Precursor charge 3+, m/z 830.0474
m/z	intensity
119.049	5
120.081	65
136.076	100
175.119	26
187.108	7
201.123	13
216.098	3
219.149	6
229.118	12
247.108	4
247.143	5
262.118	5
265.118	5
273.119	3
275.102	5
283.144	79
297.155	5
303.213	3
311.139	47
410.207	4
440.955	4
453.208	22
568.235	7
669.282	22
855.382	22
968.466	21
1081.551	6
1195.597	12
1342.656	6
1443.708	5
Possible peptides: {"YFVEYDGGNTFNILK(cm)TDYDR": 0.75}
Neutral mass: 2487.120 Da
Assigned peaks:
immonium Y	136.076
a(2)	283.144
immonium F	120.081
b(2)	311.139
y(1)	175.119
y(6)	855.382
y(3)	453.208
y(5)	669.282
y(7)	968.466
int(VE-CO)	201.123
y(9)	1195.597
int(VE)	229.118
y(4)	568.235
y(8)	1081.551
int(FV-CO)	219.149
y(10)	1342.656
int(FN)	262.118
y(11)	1443.708
int(FV)	247.143
b(3)	410.207
int(NT)	216.098
y(2)-NH3	273.119

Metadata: Sample species: Rattus norvegicus. Experimental condition: method: nanoLC-MS/MS, data-dependent acquisition, label-free. Proteolysis: trypsin.